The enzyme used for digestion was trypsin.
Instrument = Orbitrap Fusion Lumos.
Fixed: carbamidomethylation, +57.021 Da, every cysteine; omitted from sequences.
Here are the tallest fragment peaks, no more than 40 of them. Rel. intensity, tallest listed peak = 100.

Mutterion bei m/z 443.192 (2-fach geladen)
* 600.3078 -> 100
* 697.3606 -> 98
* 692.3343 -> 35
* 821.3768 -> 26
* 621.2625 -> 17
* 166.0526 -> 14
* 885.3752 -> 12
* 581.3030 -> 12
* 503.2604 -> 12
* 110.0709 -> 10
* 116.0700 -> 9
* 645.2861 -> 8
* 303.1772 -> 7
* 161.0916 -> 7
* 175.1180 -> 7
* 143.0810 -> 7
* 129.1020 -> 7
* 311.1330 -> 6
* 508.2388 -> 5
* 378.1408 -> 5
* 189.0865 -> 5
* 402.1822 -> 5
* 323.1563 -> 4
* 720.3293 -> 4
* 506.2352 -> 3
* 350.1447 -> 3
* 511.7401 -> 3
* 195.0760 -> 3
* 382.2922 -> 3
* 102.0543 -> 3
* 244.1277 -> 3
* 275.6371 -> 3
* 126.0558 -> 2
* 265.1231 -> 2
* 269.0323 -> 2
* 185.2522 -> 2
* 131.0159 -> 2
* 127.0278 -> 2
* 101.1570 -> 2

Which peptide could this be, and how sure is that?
{"[Gln->pyro-Glu]-QEHKDVM[Oxidation]": "99%"}

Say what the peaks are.
y1 = 166.05, y2 = 265.12, y4 = 508.24, y5^2+ = 323.16, b3 = 378.14, b4 = 506.24, b5 = 621.26, b5^2+ = 311.13, b6 = 720.33, y5-CH4SO = 581.30, a3 = 350.14, a6 = 692.33, precursor = 885.38, imm E = 102.05, imm H = 110.07

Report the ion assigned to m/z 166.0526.
The m/z 166.0526 peak is y1, meaning the last residue (M), charge 1+.

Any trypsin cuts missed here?
No cut occurred after K4, so the count is 1.

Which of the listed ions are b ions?
b3, b4, b5 and b6.

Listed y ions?
y1, y2, y4 and y5.